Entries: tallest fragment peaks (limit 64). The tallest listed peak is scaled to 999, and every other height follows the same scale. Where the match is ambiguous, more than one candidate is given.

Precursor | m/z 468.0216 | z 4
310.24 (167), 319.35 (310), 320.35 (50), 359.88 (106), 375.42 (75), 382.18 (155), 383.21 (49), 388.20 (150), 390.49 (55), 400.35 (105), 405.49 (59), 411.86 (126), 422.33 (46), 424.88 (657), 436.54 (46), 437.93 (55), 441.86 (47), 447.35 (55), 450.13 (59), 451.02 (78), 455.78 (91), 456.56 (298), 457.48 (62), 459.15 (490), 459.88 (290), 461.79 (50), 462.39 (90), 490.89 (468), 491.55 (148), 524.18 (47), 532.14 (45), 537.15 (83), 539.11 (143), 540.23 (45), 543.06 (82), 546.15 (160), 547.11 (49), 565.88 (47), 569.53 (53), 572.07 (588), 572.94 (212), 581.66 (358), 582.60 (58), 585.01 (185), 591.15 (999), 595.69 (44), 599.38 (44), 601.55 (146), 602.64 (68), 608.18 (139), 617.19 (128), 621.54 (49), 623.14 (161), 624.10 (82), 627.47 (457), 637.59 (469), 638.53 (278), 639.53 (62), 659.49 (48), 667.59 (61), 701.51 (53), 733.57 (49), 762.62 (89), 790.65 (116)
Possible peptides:
- VGSGVPKPAPAEAAPAPKPK	0.95
Modifications: none
Calculated monoisotopic mass: 1868.0520 Da
Mass error: +2.8 ppm
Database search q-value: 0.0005
Precursor neutral mass: 1868.057 Da
Order not shown by the fragments: V1-V5, P6-K7, P8-A9, P10-E12, P15-K20
Peak assignments: y6 (637.59); y6^2 (319.35); y11^2 (539.11); y11^3 (359.88); y13^2 (623.14); b5 (400.35); b12^2 (546.15); b13^2 (581.66); b14^2 (617.19); b5-H2O (382.18); b5-H2O M+1 (383.21)

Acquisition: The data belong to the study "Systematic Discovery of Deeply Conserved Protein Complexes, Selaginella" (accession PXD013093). Sample from Selaginella moellendorffii. enzyme=trypsin. Spectra from Orbitrap Fusion Lumos. Fragment m/z values are accurate only to about 0.5.